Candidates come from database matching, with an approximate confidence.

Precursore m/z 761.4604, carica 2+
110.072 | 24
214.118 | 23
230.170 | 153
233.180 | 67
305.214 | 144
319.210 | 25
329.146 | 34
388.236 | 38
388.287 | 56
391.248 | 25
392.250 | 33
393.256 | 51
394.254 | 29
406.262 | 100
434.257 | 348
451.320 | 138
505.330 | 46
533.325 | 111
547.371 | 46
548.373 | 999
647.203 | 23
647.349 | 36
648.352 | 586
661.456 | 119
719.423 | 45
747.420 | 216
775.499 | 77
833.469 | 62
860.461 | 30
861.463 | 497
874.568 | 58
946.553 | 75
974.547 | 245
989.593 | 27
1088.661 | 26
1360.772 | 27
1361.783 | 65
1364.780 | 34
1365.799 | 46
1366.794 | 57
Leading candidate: [+304.2071]-EVDVNLPK[+304.2071] (confidence 99%)
Chemical formula: C56[13C]14H118N12[15N]4O20
Calculated mass: 1520.9059 Da
Error: +0.2 ppm
Intensity explained: 82%
Cleavages seen: 7 of 7
Order taken from the database: none
Explained peaks: 214.118: internal VN; 305.214: cleaved tag; 329.146: internal DVN; 406.262: a1; 434.257: b1; 451.320: y1; 505.330: a2; 533.325: b2; 548.373: y2; 648.352: b3; 661.456: y3; 719.423: a4; 747.420: b4; 775.499: y4; 833.469: a5; 861.463: b5; 874.568: y5; 946.553: a6; 974.547: b6; 989.593: y6; 1088.661: y7

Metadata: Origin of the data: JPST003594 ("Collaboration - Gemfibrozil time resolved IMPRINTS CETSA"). The sample comes from Homo sapiens. The proteins were cleaved with trypsin. Acquisition: HCD on Q Exactive.